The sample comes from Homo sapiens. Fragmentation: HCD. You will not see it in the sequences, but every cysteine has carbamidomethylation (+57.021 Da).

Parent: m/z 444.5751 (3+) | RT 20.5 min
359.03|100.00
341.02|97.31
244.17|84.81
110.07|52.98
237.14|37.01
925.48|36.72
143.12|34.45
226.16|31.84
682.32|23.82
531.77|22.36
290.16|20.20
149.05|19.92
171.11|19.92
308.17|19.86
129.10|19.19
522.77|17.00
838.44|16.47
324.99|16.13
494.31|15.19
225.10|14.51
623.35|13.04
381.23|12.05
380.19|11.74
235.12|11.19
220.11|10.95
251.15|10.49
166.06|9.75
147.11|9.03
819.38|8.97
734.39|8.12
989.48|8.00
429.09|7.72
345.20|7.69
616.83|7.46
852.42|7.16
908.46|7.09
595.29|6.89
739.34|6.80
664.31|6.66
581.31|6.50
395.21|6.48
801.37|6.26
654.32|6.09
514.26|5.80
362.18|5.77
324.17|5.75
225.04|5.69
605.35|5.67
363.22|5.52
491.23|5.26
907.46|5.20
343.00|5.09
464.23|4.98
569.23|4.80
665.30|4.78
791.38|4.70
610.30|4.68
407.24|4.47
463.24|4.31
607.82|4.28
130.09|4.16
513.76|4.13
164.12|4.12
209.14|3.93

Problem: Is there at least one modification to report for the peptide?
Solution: Modifications to report: none.

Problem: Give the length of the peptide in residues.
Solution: 12 amino acid residues.

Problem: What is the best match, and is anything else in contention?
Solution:
  VAVHSSQELHPK 99%

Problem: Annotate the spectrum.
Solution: 147.11: y1 | 244.17: y2 | 381.23: y3 | 494.31: y4 | 623.35: y5 | 838.44: y7 | 925.48: y8 | 531.77: y9^2 | 616.83: y11^2 | 171.11: b2 | 407.24: b4 | 581.31: b6 | 129.10: y1-18 | 130.09: y1-17 | 226.16: y2-18 | 363.22: y3-18 | 605.35: y5-18 | 734.39: y6-17 | 907.46: y8-18 | 908.46: y8-17 | 522.77: y9-18^2 | 607.82: y11-18^2 | 143.12: a2 | 308.17: internal AVH | 324.17: internal VHS | 362.18: internal ELH-18 | 380.19: internal ELH | 395.21: internal AVHS | 110.07: imm. H

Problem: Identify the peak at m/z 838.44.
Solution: The ion y7 gives the peak at m/z 838.44; it corresponds to the last 7 residues (SQELHPK), charge 1+.

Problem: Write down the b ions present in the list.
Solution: b2, b4 and b6.

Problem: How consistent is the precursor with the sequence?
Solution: The m/z should be 444.5737 in theory, so the error is +3.1 ppm.